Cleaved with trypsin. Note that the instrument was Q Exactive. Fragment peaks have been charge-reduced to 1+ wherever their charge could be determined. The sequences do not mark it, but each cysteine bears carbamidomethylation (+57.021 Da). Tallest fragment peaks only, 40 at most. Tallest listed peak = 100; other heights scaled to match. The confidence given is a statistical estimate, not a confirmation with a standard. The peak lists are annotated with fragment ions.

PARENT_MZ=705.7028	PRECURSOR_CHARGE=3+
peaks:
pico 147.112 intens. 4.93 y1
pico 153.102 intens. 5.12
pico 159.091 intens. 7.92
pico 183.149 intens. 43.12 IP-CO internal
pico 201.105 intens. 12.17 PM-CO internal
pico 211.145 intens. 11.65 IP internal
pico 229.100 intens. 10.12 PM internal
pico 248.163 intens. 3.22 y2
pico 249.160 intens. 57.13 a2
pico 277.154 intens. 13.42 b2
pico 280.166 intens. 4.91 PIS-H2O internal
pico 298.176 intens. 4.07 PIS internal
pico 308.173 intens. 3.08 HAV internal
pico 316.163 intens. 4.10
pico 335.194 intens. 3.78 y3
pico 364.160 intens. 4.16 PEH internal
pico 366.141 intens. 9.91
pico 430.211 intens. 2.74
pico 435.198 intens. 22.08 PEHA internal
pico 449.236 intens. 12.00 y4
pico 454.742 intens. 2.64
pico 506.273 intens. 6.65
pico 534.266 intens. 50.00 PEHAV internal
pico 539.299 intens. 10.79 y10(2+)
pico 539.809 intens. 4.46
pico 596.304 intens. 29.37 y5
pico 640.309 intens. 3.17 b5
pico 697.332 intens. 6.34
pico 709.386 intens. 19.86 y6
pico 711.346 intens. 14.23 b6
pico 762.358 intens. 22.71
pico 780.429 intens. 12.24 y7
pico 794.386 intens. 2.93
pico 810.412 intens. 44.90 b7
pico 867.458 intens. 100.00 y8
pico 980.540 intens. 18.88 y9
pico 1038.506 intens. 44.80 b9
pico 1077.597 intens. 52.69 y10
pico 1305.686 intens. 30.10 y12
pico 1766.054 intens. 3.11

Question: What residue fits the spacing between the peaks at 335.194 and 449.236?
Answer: Here the gap is 114.042, a match for asparagine (N) with its residue mass of 114.043.

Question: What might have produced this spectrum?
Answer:
* YIPEHAVPMPISALFNSTK (prob. 0.99)

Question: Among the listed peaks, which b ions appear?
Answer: b2, b5, b6, b7 and b9.

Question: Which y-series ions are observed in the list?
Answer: y1, y2, y3, y4, y5, y6, y7, y8, y9, y10 and y12.